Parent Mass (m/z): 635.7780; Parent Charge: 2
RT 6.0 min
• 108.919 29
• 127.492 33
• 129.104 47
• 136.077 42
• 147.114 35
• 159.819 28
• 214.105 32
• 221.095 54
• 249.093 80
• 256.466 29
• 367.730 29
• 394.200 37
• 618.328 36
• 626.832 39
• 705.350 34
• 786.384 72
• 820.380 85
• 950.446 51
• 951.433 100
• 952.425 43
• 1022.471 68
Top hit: M(+15.99)TAMDSATNNAK [secure]
Chemical formula: C48H83N15O21S2
Theoretical neutral mass: 1269.5329 Da
Precursor error: +6.7 ppm
Protein: ATP synthase gamma chain (atpG, A0A8S0XUT9)
Protein positions: 237-248
Taxon: Acididesulfobacillus acetoxydans
Order not fixed by the main ion series: M1-T2, A7-A11
Annotation: [(129.104, "y1-H2O+"), (147.114, "y1+"), (221.095, "a2+"), (249.093, "b2+"), (618.328, "y6+"), (705.350, "y7+"), (820.380, "y8+"), (951.433, "y9+"), (1022.471, "y10+")]

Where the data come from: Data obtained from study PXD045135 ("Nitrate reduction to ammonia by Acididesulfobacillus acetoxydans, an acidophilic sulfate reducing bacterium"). The sample originates from Acididesulfobacillus acetoxydans. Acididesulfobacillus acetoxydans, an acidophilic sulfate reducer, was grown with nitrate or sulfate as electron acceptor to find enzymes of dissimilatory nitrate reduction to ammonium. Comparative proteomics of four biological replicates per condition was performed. The sample: strain: DSM 29876; material: cells; medium: anoxic basal medium with glycerol and yeast extract; time: mid-exponential phase; treatment: nitrate as electron acceptor (20 mM nitrate). Enzymatic digestion was performed using trypsin. Peptides were fragmented with HCD and the spectra were recorded on Orbitrap Exploris 480.